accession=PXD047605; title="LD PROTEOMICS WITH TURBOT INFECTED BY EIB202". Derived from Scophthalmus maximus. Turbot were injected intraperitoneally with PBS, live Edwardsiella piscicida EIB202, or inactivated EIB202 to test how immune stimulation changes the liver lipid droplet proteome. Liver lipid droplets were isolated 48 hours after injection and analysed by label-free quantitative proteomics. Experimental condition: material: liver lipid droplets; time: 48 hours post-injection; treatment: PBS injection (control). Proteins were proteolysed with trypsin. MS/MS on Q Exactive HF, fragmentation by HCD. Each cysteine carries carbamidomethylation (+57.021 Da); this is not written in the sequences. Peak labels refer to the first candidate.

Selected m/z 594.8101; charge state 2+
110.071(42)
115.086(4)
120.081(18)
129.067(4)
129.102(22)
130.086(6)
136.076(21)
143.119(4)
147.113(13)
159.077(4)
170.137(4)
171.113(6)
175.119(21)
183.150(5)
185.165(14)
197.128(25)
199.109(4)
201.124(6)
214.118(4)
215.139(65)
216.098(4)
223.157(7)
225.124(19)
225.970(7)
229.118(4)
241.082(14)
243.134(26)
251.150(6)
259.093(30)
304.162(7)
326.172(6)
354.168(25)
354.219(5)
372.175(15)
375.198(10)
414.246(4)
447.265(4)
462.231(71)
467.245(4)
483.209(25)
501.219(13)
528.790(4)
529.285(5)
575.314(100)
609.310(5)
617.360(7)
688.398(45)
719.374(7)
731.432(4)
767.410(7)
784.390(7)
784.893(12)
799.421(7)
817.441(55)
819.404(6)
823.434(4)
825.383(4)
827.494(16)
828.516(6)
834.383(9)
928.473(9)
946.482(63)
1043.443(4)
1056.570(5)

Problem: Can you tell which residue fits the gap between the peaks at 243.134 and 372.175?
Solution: The gap amounts to 129.041; the matching residue is glutamate (E) at residue mass 129.043.

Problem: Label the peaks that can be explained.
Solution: 175.119 [y1]; 304.162 [y2]; 375.198 [y3]; 462.231 [y4]; 575.314 [y5]; 688.398 [y6]; 817.441 [y7]; 946.482 [y8]; 243.134 [b2]; 372.175 [b3]; 501.219 [b4]; 928.473 [y8-H2O]; 225.124 [b2-H2O]; 354.168 [b3-H2O]; 483.209 [b4-H2O]; 215.139 [a2]; 159.077 [int. SA]; 201.124 [int. LS]; 241.082 [int. EE-H2O]; 259.093 [int. EE]

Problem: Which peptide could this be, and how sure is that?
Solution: ELEEILSAER
Conf.: 99%

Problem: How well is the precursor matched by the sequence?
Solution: The deviation from the calculated m/z of 594.8090 is +1.9 ppm.

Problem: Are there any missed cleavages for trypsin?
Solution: Zero.

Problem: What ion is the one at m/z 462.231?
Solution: That peak, m/z 462.231, is y4: the last 4 residues (SAER), charge 1+.

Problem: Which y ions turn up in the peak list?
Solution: y1, y2, y3, y4, y5, y6, y7 and y8.